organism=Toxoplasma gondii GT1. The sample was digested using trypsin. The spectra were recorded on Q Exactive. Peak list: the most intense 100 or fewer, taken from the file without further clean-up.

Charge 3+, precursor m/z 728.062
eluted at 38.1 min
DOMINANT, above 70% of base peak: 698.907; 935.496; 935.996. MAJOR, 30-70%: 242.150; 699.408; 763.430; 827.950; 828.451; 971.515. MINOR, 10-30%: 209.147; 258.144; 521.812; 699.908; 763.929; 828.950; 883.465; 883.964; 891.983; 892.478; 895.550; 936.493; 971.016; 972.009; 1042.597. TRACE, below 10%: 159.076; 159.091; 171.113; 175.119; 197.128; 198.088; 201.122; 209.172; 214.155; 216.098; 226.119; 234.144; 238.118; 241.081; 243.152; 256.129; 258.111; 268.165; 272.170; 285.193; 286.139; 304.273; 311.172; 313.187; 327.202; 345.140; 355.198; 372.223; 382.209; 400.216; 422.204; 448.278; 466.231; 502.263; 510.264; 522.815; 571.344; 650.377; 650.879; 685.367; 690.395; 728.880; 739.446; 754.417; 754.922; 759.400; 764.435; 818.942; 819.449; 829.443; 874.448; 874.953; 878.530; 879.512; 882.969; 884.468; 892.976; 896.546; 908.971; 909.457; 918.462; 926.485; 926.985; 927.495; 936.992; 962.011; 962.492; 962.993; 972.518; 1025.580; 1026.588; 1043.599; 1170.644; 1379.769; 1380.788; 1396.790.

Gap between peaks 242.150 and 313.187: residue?
The step is 71.037; alanine (A) has residue mass 71.037 and matches it.

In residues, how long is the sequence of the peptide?
The peptide has 21 residues.

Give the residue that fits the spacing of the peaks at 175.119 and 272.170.
The two peaks differ by 97.051; this matches proline (P), residue mass 97.053.

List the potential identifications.
AGLASQEEPSAVFPTIVGRPR, near certain, 99%

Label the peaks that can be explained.
y13++ 698.907 | y17++ iso1 935.996 | y17++ 935.496 | y13++ iso1 699.408 | y15++ 827.950 | y15++ iso1 828.451 | y14++ 763.430 | b3+ 242.150 | y18++ iso1 971.515 | y14++ iso1 763.929 | y18++ 971.016 | y17++ iso2 936.493 | y16-NH3++ 883.465 | y16++ 891.983 | y13++ iso2 699.908 | y8+ 895.550 | y16++ iso1 892.478 | y15++ iso2 828.950 | y18++ iso2 972.009 | y9++ 521.812 | int SAV 258.144 | y16-NH3++ iso1 883.964 | y15-H2O++ 818.942 | y8-NH3+ 878.530 | y8++ 448.278 | y14-H2O++ 754.417 | y14++ iso2 764.435 | a4+ 285.193 | y9-NH3+ 1025.580 | y15-H2O++ iso1 819.449 | y16-H2O++ 882.969 | b4+ 313.187 | int PSAV 355.198 | y12++ 650.377 | int SQ 216.098 | y8+ iso1 896.546 | y17-H2O++ 926.485 | y17-H2O++ iso1 926.985 | y17-H2O++ iso2 927.495 | y16++ iso2 892.976 | y2+ 272.170 | y14-H2O++ iso1 754.922 | y1+ 175.119 | y17++ iso3 936.992 | y13-NH3+ 1379.769 | y13+ 1396.790 | y18-NH3++ 962.492 | int SQE 345.140 | y18-H2O++ 962.011 | int PSA 256.129 | b3+ iso1 243.152 | y16-NH3++ iso2 884.468 | y18-NH3++ iso1 962.993 | int AS 159.076 | y13-NH3++ 690.395 | int GL 171.113 | y10++ 571.344 | b5-H2O+ 382.209 | y9-NH3+ iso1 1026.588 | int QE 258.111 | int PSA-H2O 238.118 | y12++ iso1 650.879 | b5+ 400.216 | b6-H2O+ 510.264 | int PSAVF 502.263 | y18++ iso3 972.518 | a3+ 214.155 | a5+ 372.223 | int SQ-H2O 198.088

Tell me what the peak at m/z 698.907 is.
At m/z 698.907: y13++, corresponding to the last 13 residues (PSAVFPTIVGRPR), charge 2+.

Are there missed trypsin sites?
None were missed.

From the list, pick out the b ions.
b3, b4 and b5.